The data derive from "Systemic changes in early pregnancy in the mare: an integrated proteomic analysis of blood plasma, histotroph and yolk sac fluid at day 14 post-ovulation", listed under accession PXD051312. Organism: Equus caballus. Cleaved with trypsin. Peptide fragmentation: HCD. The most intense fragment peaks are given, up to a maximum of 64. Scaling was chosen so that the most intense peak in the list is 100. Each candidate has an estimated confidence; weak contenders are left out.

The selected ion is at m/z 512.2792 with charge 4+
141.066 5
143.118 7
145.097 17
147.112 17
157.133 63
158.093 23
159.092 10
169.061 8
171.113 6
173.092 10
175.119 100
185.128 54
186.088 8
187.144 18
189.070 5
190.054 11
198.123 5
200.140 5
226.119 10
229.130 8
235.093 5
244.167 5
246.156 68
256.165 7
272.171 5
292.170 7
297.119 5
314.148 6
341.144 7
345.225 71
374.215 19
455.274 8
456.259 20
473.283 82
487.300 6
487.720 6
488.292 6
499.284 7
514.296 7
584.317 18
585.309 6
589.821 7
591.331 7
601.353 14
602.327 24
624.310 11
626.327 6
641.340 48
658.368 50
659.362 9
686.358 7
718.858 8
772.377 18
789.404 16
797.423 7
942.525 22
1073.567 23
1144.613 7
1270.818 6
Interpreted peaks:
mz,ion
175.119,y1 +R
246.156,y2 +A
345.225,y3 +V
473.283,y4 +Q
658.368,y6 +GQ
789.404,y7 +M
185.128,b2 +IA
256.165,b3 +A
514.296,b10++
158.093,y1-NH3
229.130,y2-NH3
455.274,y4-H2O
456.259,y4-NH3
584.317,y5-NH3
641.340,y6-NH3
772.377,y7-NH3
686.358,b13-NH3++
157.133,a2
143.118,int(VA-CO)
145.097,int(AT-CO)
171.113,int(VA)
173.092,int(AT)
186.088,int(GQ)
189.070,int(MG)
314.148,int(GQQ)
Candidate: IAATKLKEGDVMMGQQVAR
How sure: fairly confident
PTMs: none; Cleavages seen: 9 of 18; Taxon: Equus caballus; Order not fixed by the main ion series: I1-A2, T4-D10, V11-M12, G14-Q15